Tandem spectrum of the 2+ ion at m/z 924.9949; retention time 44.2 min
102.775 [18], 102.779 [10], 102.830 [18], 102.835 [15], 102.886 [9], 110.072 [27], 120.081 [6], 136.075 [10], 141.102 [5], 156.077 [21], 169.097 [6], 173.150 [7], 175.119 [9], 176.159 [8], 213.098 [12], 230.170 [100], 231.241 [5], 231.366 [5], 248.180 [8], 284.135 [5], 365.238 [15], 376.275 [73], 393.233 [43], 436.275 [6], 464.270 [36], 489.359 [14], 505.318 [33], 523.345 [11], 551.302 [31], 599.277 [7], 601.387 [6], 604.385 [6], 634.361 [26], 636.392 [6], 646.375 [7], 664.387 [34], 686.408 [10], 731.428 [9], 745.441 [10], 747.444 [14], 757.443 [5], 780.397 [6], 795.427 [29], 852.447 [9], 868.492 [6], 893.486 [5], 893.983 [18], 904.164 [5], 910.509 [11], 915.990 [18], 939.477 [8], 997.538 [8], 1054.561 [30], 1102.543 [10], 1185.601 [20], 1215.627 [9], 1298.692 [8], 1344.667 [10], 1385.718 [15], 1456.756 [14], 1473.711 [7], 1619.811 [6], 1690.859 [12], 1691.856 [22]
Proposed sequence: [TMT6plex]-YASLMGSYIEEK[TMT6plex], very high
Formula: C78[13C]8H135N15[15N]2O25S; Calculated monoisotopic mass: 1847.9745 Da; Mass error: +0.4 ppm; Observed mass: 1847.975 Da; Stretches of unproven order: none
Fragment ions:
136.075	immonium Y
230.170	intact tag
365.238	a1
376.275	y1
393.233	b1
436.275	a2
464.270	b2
505.318	y2
551.302	b3
634.361	y3
636.392	a4
646.375	b4-H2O
664.387	b4
747.444	y4
795.427	b5
852.447	b6
893.486	y5-NH3
910.509	y5
915.990	precursor-H2O++
939.477	b7
997.538	y6
1054.561	y7
1102.543	b8
1185.601	y8
1215.627	b9
1298.692	y9
1344.667	b10
1385.718	y10
1456.756	y11
1473.711	b11

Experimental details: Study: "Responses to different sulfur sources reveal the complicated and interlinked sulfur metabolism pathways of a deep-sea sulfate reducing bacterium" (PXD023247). The sample is from Oceanidesulfovibrio marinus. Conditions of this sample: run type: fraction series; strain: CS1; material: cells. Proteins were cut into peptides with trypsin. Tandem mass spectra were obtained on Q Exactive Plus by means of HCD fragmentation.